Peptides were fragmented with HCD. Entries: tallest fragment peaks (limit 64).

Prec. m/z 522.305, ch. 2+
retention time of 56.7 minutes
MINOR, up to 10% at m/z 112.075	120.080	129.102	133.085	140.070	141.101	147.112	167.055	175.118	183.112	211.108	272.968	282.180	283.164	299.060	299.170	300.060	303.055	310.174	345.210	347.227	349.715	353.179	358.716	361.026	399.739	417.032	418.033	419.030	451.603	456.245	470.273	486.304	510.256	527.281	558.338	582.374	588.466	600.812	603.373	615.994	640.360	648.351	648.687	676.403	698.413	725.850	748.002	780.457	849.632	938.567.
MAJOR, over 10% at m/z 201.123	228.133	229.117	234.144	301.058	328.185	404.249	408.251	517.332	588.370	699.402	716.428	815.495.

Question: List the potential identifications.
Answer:
1) DLVQALGLSK (confidence 99%)

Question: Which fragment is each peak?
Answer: 716.43 [y7], 229.12 [b2], 201.12 [a2], 815.50 [y8], 588.37 [y6], 408.25 [y8++], 699.40 [y7-NH3], 517.33 [y5], 404.25 [y4], 328.19 [b3], 228.13 [int VQ], 234.14 [y2], 698.41 [y7-H2O], 527.28 [b5], 399.74 [y8-NH3++], 147.11 [y1], 358.72 [y7++], 347.23 [y3], 510.26 [b5-NH3], 310.17 [b3-H2O], 299.17 [int VQA], 349.72 [y7-H2O++], 129.10 [y1-H2O], 456.25 [b4], 640.36 [b6], 211.11 [b2-H2O]

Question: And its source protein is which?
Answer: FH1/FH2 domain-containing protein 1 (FHOD1, Q9Y613), residues 1149 to 1158.

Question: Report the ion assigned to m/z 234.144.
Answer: m/z 234.144: y2, the last 2 residues (SK), charge 1+.